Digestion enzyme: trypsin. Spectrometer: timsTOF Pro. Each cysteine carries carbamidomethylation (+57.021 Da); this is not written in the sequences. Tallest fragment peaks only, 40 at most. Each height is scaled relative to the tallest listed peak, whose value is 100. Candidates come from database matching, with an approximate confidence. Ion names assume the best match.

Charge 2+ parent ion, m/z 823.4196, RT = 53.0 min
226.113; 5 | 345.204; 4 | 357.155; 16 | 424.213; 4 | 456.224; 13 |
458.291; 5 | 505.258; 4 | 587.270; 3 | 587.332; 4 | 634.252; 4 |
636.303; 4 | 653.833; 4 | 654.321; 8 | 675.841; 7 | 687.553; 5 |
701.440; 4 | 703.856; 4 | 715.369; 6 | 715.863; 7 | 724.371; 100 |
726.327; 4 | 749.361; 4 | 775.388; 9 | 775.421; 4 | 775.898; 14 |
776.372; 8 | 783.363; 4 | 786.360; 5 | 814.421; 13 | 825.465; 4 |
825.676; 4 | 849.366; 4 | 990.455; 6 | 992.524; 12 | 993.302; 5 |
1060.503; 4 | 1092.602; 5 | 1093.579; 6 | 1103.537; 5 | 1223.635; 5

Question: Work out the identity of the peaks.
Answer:
| m/z | ion |
|---|---|
| 345.204 | y3 |
| 458.291 | y4 |
| 587.332 | y5 |
| 992.524 | y8 |
| 675.841 | y11^2+ |
| 724.371 | y12^2+ |
| 424.213 | b4 |
| 654.321 | b6 |
| 783.363 | b7 |
| 715.369 | y12-18^2+ |
| 715.863 | y12-17^2+ |
| 636.303 | b6-18 |
| 814.421 | precursor-18^2+ |
| 357.155 | PQM internal |
| 456.224 | PQMV internal |
| 505.258 | VEYI internal |

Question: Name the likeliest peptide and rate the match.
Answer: PTPQMVEYIELTPK, probability 0.99

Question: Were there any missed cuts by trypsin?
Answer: There are none.

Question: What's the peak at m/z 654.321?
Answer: Peak m/z 654.321 -> b6: the first 6 residues (PTPQMV), charge 1+.

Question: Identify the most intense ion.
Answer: m/z 724.371: y12^2+, the last 12 residues (PQMVEYIELTPK), charge 2+.

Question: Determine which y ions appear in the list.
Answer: y3, y4, y5, y8, y11 and y12.